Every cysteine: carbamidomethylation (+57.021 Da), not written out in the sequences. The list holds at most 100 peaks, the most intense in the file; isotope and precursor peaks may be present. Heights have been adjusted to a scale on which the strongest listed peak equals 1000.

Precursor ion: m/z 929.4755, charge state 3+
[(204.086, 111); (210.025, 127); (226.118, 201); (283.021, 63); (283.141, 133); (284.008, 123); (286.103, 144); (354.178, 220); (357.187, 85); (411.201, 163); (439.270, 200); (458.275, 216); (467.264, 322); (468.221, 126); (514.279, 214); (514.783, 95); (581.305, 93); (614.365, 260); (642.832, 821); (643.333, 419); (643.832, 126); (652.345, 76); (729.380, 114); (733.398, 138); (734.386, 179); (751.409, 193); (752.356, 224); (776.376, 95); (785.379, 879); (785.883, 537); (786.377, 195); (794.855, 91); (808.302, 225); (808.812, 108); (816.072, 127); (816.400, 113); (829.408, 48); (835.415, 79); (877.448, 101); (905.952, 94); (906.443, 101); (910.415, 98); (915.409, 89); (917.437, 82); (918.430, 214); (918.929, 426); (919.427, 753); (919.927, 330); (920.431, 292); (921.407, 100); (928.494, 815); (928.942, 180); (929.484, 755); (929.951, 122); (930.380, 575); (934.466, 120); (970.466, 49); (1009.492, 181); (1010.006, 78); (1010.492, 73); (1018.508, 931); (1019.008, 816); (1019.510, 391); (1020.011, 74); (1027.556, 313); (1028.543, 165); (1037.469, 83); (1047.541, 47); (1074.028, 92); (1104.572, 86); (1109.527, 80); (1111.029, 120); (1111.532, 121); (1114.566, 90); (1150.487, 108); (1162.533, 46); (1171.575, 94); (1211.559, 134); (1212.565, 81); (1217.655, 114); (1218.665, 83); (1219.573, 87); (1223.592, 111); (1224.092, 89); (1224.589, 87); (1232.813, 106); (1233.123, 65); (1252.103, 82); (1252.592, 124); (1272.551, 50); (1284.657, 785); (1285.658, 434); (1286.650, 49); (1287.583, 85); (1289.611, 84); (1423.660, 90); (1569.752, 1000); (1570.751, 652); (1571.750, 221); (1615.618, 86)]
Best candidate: GLLGPQGQPGAAGIP(ox)GDP(ox)GSP(ox)GKDGVP(ox)GIR, weak, 40%
Fragment matches: internal PQ = 226.118 | internal GPQ = 283.141 | internal P(ox)GD = 286.103 | internal QPGA = 354.178 | internal PQGQ = 411.201 | y4 = 458.275 | internal PGAAGI = 467.264 | y10++ = 514.279 | y10++ isotope = 514.783 | y6 = 614.365 | y13++ = 642.832 | y13++ isotope = 643.333 | y13++ 2nd isotope = 643.832 | y7 = 729.380 | b8-H2O = 733.398 | b8-NH3 = 734.386 | b8 = 751.409 | y16-H2O++ = 776.376 | y16++ = 785.379 | y16++ isotope = 785.883 | y19++ = 905.952 | y22-H2O++ = 1009.492 | y22-NH3++ = 1010.006 | y22++ = 1018.508 | y22++ isotope = 1019.008 | y22++ 2nd isotope = 1019.510 | y22++ 3rd isotope = 1020.011 | y10 = 1027.556 | b12 = 1047.541 | y23-NH3++ = 1074.028 | b13 = 1104.572 | y24++ = 1111.029 | y24++ isotope = 1111.532 | y11 = 1114.566 | b14 = 1217.655 | b14 isotope = 1218.665 | y26++ = 1223.592 | y26++ isotope = 1224.092 | y26++ 2nd isotope = 1224.589 | y27++ = 1252.103 | y13 = 1284.657 | y13 isotope = 1285.658 | y13 2nd isotope = 1286.650 | y16 = 1569.752 | y16 isotope = 1570.751 | y16 2nd isotope = 1571.750

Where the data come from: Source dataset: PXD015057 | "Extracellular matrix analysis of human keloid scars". Taxon: Homo sapiens. The sample: material: dermis (de-epithelialized skin); extract: 0.5 M sodium chloride (loosely bound ECM fraction). The sample was digested using trypsin. The experiment used Q Exactive as its mass spectrometer.